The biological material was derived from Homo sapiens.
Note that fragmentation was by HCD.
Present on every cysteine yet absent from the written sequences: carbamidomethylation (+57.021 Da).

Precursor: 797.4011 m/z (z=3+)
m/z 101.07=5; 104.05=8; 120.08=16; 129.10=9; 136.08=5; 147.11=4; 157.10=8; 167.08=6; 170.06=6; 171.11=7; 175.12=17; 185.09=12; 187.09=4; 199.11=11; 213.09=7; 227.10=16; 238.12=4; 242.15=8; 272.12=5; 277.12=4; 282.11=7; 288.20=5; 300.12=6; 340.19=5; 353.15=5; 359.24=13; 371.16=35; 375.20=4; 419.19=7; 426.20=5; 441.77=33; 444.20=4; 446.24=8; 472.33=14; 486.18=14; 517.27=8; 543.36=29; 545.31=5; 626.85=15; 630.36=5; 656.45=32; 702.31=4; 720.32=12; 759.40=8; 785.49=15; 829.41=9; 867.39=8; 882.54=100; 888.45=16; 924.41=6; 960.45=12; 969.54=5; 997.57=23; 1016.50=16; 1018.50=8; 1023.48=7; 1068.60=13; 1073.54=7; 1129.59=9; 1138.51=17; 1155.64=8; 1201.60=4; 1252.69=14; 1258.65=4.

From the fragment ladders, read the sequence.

Precursor: m/z 797.4011; charge: 3+; neutral mass: 2389.181 Da.

Series: y; read from: C-terminus; start: water plus a proton (19.018):
y1 175.12: +156.10 = R
y2 288.20: +113.08 = L/I
y3 359.24: +71.04 = A
y4 472.33: +113.09 = L/I
y5 543.36: +71.03 = A
y6 656.45: +113.09 = L/I
y7 785.49: +129.04 = E
y8 882.54: +97.05 = P
y9 997.57: +115.03 = D
y10 1068.60: +71.03 = A
y11 1155.64: +87.04 = S
y12 1252.69: +97.05 = P
Gap from the last y ion to MH+: 1137.50 = unidentified residues

From the N-terminus, the b series, with one proton (1.007) as its origin:
b2 171.11: +170.10 = a gap that could be A + V, or G + L/I
b3 242.15: +71.04 = A
b(n) 720.32: +478.17 = unidentified residues
b(n) 867.39: +147.07 = F
b(n) 924.41: +57.02 = G
b(n) 1023.48: +99.07 = V
b(n) 1138.51: +115.03 = D

Putting the steps together: [170.10]A[478.17]FGVDPSADPELALALR. This is not a full sequence. L is written for L/I.

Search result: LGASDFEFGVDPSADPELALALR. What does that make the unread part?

170.10: LG, 170.106 by calculation
478.17: SDFE, 478.170 by calculation
Total: 2389.180 Da calculated, 2389.181 Da from the precursor.

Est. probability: 0.99
What each peak is:
immonium F: 120.08
internal GV-CO: 129.10
internal GV: 157.10
internal PS-H2O: 167.08
b2: 171.11
y1: 175.12
internal PS: 185.09
internal PE-CO: 199.11
internal DP: 213.09
internal PE: 227.10
b3: 242.15
internal GVD: 272.12
internal FE: 277.12
internal DPS-H2O: 282.11
y2: 288.20
internal DPS: 300.12
internal PEL: 340.19
y3: 359.24
internal DPSA: 371.16
internal FGVD: 419.19
b5-H2O: 426.20
y8(2+): 441.77
y4: 472.33
y5: 543.36
y12(2+): 626.85
y6: 656.45
b7-H2O: 702.31
b7: 720.32
y7: 785.49
b8: 867.39
y8: 882.54
b9: 924.41
y9: 997.57
b10: 1023.48
y10: 1068.60
b11: 1138.51
y11: 1155.64
y12: 1252.69